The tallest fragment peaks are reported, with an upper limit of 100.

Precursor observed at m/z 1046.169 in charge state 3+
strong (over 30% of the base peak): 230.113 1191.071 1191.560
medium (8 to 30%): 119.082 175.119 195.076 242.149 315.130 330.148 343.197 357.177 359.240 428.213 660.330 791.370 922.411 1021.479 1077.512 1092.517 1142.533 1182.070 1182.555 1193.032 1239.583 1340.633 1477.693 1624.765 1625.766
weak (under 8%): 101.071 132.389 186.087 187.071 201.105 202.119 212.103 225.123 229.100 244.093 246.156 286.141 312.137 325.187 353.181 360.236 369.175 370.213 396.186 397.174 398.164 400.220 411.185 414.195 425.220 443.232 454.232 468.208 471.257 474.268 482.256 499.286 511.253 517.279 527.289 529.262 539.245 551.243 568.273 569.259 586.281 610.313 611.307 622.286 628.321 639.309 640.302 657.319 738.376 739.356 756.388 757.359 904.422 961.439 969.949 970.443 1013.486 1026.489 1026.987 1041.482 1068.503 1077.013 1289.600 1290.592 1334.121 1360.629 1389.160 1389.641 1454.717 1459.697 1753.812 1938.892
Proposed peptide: TQLQDAVPMTLGQEFHTFAVMMGEDIAR
P(correct): 99%
Calculated mass: 3135.4828 Da
Matched intensity: 68%
Backbone bonds with an ion: 24 of 27
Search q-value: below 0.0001
Taxon: Helicobacter cinaedi
Assigned peaks: 175.119 y1, 246.156 y2, 359.240 y3, 474.268 y4, 660.330 y6, 791.370 y7, 396.186 y7++, 922.411 y8, 1021.479 y9, 1092.517 y10, 1239.583 y11, 1340.633 y12, 1477.693 y13, 739.356 y13++, 1624.765 y14, 1753.812 y15, 1938.892 y17, 969.949 y17++, 1026.489 y18++, 1077.013 y19++, 1142.533 y20++, 1191.071 y21++, 230.113 b2, 343.197 b3, 471.257 b4, 586.281 b5, 657.319 b6, 756.388 b7, 1389.641 b25++, 1459.697 y13-H2O, 961.439 y17-NH3++, 1182.555 y21-NH3++, 212.103 b2-H2O, 325.187 b3-H2O, 454.232 b4-NH3, 568.273 b5-H2O, 569.259 b5-NH3, 639.309 b6-H2O, 738.376 b7-H2O, 1068.503 b10-NH3, 202.119 a2, 186.087 int. GQ, 187.071 int. DA, 201.105 int. PM-CO, 229.100 int. PM, 242.149 int. QL, 244.093 int. QD, 286.141 int. DAV, 312.137 int. PMT-H2O, 315.130 int. QDA, 330.148 int. PMT, 357.177 int. LQD, 400.220 int. TLGQ, 414.195 int. QDAV, 428.213 int. LQDA, 443.232 int. PMTL, 101.071 Imm-Q, 970.443 y17++ isotope, 1026.987 y18++ isotope, 1077.512 y19++ isotope, 1625.766 y14 isotope

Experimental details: The origin of the sample is Helicobacter cinaedi CCUG 18818 = ATCC BAA-847. Sample conditions: strain: ATCC BAA-847. Peptides were generated by digestion with trypsin. Spectra were acquired on Q Exactive HF.